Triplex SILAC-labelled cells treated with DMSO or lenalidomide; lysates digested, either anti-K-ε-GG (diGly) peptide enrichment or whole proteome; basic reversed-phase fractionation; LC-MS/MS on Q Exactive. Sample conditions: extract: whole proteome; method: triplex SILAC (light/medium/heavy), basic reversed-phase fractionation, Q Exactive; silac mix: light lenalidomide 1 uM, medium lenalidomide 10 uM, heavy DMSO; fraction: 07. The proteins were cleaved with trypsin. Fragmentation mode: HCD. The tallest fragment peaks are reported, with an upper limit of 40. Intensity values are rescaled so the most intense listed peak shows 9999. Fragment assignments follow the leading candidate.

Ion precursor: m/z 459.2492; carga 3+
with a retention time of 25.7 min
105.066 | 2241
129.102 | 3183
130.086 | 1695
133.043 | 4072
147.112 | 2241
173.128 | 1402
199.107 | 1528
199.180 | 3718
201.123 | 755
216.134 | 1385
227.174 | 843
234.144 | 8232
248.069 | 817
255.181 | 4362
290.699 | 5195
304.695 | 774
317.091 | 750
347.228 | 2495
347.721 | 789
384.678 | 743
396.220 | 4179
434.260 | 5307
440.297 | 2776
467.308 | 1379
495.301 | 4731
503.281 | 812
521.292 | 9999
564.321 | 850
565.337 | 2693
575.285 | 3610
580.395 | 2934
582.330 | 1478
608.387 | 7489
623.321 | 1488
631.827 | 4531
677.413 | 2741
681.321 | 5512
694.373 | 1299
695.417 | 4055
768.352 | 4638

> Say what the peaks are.
y1-H2O (129.102), y1-NH3 (130.086), Imm-C(cam) (133.043), y1 (147.112), internal-SL-CO (173.128), a2 (199.180), internal-SL (201.123), y2-H2O (216.134), b2 (227.174), y2 (234.144), internal-SC(cam) (248.069), b6++ (304.695), y3 (347.228), y7++ (384.678), y4 (434.260), b4 (440.297), y5-H2O (503.281), y5 (521.292), y11++ (575.285), a6 (580.395), b6 (608.387), y12++ (631.827), b7-H2O (677.413), y6 (681.321), b7 (695.417), y7 (768.352)

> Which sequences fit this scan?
{"LIRGPASC(cam)SSLSK": "99%"}

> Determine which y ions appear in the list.
y1, y2, y3, y4, y5, y6, y7, y11 and y12.

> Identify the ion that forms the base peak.
The m/z 521.292 peak is y5, meaning the last 5 residues (SSLSK), charge 1+.

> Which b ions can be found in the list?
b2, b4, b6 and b7.